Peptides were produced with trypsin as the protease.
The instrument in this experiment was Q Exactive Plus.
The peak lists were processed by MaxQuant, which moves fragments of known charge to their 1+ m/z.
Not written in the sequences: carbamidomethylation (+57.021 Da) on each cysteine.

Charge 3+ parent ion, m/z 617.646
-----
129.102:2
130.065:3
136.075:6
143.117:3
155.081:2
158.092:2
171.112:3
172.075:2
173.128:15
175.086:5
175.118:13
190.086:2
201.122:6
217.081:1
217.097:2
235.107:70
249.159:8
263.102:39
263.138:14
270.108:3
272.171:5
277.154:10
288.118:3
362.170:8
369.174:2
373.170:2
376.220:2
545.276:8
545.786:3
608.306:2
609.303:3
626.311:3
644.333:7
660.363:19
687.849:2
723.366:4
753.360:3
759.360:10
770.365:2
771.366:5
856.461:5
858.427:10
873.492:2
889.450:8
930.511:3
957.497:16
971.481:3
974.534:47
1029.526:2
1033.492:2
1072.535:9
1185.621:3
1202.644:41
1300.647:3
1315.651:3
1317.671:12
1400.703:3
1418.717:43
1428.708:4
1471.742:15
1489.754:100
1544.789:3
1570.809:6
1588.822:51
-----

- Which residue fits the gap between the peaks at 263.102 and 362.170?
  The interval measures 99.068 and matches valine (V), residue mass 99.068.

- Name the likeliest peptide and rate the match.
  1. DFVATDLDTGRPSTTVR (0.99)

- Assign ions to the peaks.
  1489.754 y14; 235.107 a2; 1588.822 y15; 974.534 y9; 1418.717 y13; 1202.644 y11; 263.102 b2; 660.363 y6; 173.128 internal-TV-CO; 1471.742 y14-H2O; 175.118 y1; 1317.671 y12; 1072.535 y10-NH3; 362.170 b3; 201.122 internal-TV; 1570.809 y15-H2O; 856.461 y8-NH3; 1300.647 y12-NH3; 1400.703 y13-H2O; 1185.621 y11-NH3; 288.118 internal-ATD; 270.108 internal-ATD-H2O; 171.112 internal-VA; 143.117 internal-VA-CO; 158.092 y1-NH3; 873.492 y8; 217.081 internal-TD

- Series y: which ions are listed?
  y1, y6, y8, y9, y11, y12, y13, y14 and y15.

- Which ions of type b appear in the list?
  b2 and b3.

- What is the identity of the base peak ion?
  m/z 1489.754 is assigned as y14, that is, the last 14 residues (ATDLDTGRPSTTVR), charge 1+.